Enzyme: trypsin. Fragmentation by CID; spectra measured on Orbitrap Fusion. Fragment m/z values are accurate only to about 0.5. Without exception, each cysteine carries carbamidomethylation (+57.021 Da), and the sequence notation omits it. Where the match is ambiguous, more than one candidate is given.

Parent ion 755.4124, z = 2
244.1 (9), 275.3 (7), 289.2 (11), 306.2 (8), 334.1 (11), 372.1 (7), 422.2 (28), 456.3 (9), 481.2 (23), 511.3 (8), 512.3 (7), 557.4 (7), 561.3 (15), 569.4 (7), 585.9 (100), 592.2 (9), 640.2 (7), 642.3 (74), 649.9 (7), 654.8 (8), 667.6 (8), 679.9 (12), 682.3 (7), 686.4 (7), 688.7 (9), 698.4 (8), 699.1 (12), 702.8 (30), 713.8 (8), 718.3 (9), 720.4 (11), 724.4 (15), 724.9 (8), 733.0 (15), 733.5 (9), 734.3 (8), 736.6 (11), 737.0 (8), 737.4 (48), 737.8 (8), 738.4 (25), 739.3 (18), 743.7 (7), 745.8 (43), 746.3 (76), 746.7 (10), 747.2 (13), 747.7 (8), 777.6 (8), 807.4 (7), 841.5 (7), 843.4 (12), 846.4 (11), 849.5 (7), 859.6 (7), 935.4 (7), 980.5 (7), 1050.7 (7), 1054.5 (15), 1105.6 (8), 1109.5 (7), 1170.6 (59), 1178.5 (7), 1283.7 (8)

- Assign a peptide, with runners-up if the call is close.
    LILPETGNDTPIAR (0.99)

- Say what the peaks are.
  y11++ 585.9, parent-H2O++ 746.3, y12++ 642.3, y11 1170.6, y8++ 422.2, b7 724.4, b10 1054.5, y13++ 699.1, y8 843.4, y4 456.3, y12 1283.7, b6 667.6, b9-H2O 935.4, y5 557.4